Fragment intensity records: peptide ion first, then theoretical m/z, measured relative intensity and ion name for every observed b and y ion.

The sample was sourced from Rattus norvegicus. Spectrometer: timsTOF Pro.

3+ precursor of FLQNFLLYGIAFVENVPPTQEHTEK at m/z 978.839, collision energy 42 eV
389.22 55 b3
503.26 79 b4
533.76 100 y9++
583.30 79 y10++
650.33 58 b5
754.37 85 y13++
763.41 12 b6
771.36 61 y6
863.43 42 y15++
876.50 95 b7
948.48 54 y17++
969.46 12 y8
1030.01 65 y18++
1039.56 32 b8
1066.52 35 y9
1086.55 89 y19++
1143.09 95 y20++
1216.63 35 y21++
1279.66 47 b22++

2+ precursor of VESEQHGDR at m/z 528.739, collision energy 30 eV
316.15 100 b3
347.17 41 y3
445.19 62 b4
484.23 68 y4
612.28 26 y5
741.33 43 y6
828.36 87 y7
957.40 27 y8

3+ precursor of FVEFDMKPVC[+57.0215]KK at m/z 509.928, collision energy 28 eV
435.24 56 y3
445.75 50 y7++
503.26 23 y8++
534.31 5 y4
576.80 57 y9++
631.36 47 y5
638.28 52 b5
641.32 100 y10++
690.85 38 y11++
691.34 47 b11++
759.45 32 y6
890.50 39 y7
1005.52 15 y8
1152.59 34 y9

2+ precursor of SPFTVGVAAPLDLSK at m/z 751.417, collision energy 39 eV
234.14 7 y2
332.16 37 b3
347.23 9 y3
433.21 28 b4
462.26 21 y4
532.28 40 b5
575.34 15 y5
589.30 28 b6
672.39 67 y6
688.37 15 b7
743.43 28 y7
759.40 26 b8
814.47 78 y8
830.44 16 b9
913.54 22 y9
927.49 2 b10
970.56 100 y10
1040.58 3 b11
1069.63 25 y11
1155.60 1 b12
1170.67 5 y12
1268.69 2 b13
1317.74 3 y13
1355.72 5 b14

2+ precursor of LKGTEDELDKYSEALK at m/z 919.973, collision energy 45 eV
299.21 98 b3
460.28 36 y4
529.30 48 b5
547.31 31 y5
644.33 100 b6
710.37 22 y6
773.37 59 b7
838.47 54 y7
886.45 66 b8
953.49 59 y8
1001.48 44 b9
1066.58 72 y9
1129.57 59 b10
1195.62 59 y10
1292.64 21 b11
1310.65 47 y11
1439.69 55 y12
1508.71 21 b13
1579.75 28 b14
1597.76 12 y14

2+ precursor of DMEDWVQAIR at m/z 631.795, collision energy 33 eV
247.07 22 b2
359.24 100 y3
487.30 44 y4
491.14 94 b4
586.37 72 y5
677.22 88 b5
772.45 49 y6
776.29 52 b6
887.47 36 y7
1016.52 49 y8

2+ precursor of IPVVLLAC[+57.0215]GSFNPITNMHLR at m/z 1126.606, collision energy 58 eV
288.20 10 y2
409.28 100 b4
425.26 11 y3
522.36 17 b5
556.30 14 y4
635.45 13 b6
670.35 11 y5
706.49 13 b7
771.39 12 y6
866.52 9 b8
923.54 4 b9
981.53 20 y8
1010.57 6 b10
1095.57 22 y9
1329.67 14 y11
1386.69 5 y12